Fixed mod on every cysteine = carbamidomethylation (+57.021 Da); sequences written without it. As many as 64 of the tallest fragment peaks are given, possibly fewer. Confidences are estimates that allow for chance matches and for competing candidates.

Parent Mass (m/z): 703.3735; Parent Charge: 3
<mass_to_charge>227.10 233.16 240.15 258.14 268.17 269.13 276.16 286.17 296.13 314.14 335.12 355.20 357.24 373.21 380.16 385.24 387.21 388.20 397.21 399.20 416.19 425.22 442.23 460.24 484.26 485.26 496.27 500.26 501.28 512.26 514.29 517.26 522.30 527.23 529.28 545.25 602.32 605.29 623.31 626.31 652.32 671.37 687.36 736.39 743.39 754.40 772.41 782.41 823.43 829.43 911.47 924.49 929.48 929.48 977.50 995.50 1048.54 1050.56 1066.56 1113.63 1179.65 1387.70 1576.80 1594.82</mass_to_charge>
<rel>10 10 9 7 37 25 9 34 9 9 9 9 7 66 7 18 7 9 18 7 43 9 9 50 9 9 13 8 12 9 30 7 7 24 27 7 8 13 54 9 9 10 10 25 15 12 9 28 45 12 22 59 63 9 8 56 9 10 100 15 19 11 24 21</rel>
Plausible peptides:
* VSVVEPGNFIAATSLYSPEK [secure]
Elemental formula: C96H150N22O31
Calculated mass: 2107.0837 Da
Precursor mass error: +7.1 ppm
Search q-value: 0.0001
Peak labels: 276.16 (y2); 373.21 (y3); 460.24 (y4); 623.31 (y5); 736.39 (y6); 823.43 (y7); 924.49 (y8); 995.50 (y9); 1066.56 (y10); 1179.65 (y11); 1594.82 (y15); 286.17 (b3); 514.29 (b5); 782.41 (b8); 929.48 (b9); 355.20 (y3-H2O); 442.23 (y4-H2O); 605.29 (y5-H2O); 977.50 (y9-H2O); 1048.54 (y10-H2O); 1576.80 (y15-H2O); 268.17 (b3-H2O); 496.27 (b5-H2O); 911.47 (b9-H2O); 416.19 (internal-PGNF); 529.28 (internal-PGNFI)

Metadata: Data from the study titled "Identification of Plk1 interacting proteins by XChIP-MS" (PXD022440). This sample is of Xenopus laevis origin. The study asks which chromatin-bound and nuclear proteins interact with Polo-like kinase 1 during unperturbed DNA replication in Xenopus egg extracts. Sperm nuclei replicated in extract for 15 or 60 minutes were cross-linked, their chromatin was sheared, and it was immunoprecipitated with anti-Plk1 or pre-immune control serum before shotgun proteomics. Digestion was done with trypsin. The instrument used was TripleTOF 4600.